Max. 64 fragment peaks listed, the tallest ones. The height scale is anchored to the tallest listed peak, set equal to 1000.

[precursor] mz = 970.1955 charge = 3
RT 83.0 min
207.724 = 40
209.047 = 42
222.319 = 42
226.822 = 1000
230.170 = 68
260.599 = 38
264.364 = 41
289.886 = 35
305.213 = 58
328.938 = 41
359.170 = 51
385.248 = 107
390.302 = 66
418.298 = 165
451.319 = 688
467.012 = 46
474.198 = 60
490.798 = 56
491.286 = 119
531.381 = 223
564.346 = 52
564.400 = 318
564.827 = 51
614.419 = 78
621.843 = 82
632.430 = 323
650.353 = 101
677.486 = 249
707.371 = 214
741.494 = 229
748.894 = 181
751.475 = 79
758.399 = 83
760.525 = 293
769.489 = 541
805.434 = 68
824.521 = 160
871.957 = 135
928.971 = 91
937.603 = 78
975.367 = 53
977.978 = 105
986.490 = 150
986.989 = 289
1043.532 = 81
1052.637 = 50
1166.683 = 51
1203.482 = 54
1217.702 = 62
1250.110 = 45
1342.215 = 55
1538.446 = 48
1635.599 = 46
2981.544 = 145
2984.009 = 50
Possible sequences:
1. [+304.2071]-IITHPN[+0.9840]FNGNTLDNDIM[+15.9949]LIK[+304.2071], low
2. [+304.2071]-IITHPNFN[+0.9840]GNTLDNDIM[+15.9949]LIK[+304.2071], low
From protein: Trypsin (P00761)
Annotation for the first candidate: 305.21 [cleaved tag], 385.25 [b(4)++], 390.30 [a(1)], 418.30 [b(1)], 451.32 [y(1)], 474.20 [internal-PN[+0.9840]FN], 491.29 [b(6)++], 531.38 [b(2)], 564.40 [y(2)], 564.83 [b(7)++], 614.42 [b(3)-H2O], 621.84 [b(8)++], 632.43 [b(3)], 650.35 [b(9)++], 677.49 [y(3)], 707.37 [b(10)++], 741.49 [a(4)], 748.89 [b(11)-H2O++], 751.48 [b(4)-H2O], 760.53 [y(4)-CH4SO], 769.49 [b(4)], 805.43 [y(11)++], 824.52 [y(4)], 871.96 [b(13)++], 928.97 [b(14)++], 937.60 [y(5)], 977.98 [b(15)-NH3++], 986.49 [b(15)++], 986.99 [b(15)++ iso1], 1052.64 [y(6)], 1166.68 [y(7)], 1217.70 [y(8)-CH4SO]

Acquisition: Proteins were subjected to digestion with trypsin. MS used: Orbitrap Fusion Lumos.